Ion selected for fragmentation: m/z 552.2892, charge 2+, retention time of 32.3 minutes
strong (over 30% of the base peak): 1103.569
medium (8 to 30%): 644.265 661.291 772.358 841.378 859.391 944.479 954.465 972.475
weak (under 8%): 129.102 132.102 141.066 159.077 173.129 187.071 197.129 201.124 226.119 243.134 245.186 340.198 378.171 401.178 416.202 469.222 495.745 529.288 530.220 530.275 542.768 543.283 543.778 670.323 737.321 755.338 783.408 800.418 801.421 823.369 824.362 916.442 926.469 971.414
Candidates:
- REDENKSIL [confident]
Modified residues: none
Error: +1.8 ppm
Bond coverage: 6 of 8
Source protein: Transmembrane protein 106A (TMEM106A, Q96A25)
Taxon: Homo sapiens
Measured neutral mass: 1102.564 Da
Fragment ions: {"y1": 132.102, "y2": 245.186, "b3": 401.178, "b4": 530.220, "b5": 644.265, "b6": 772.358, "b7": 859.391, "b8": 972.475, "y7-H2O": 800.418, "b6-NH3": 755.338, "b6-NH3^2+": 378.171, "b7-H2O": 841.378, "b8-H2O": 954.465, "a8": 944.479, "prec-H2O^2+": 543.283, "prec-NH3^2+": 543.778, "prec": 1103.569, "int. SI-CO": 173.129, "int. SI": 201.124}

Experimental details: Sample source (organism): Homo sapiens. The sample: material: primary tumor tissue (colon); clinical group: colorectal adenocarcinoma; extract: HLA class I peptides (W6/32 immunoprecipitation). Proteolytic digestion was not part of the sample preparation. Mass spectrometer used: Orbitrap Ascend.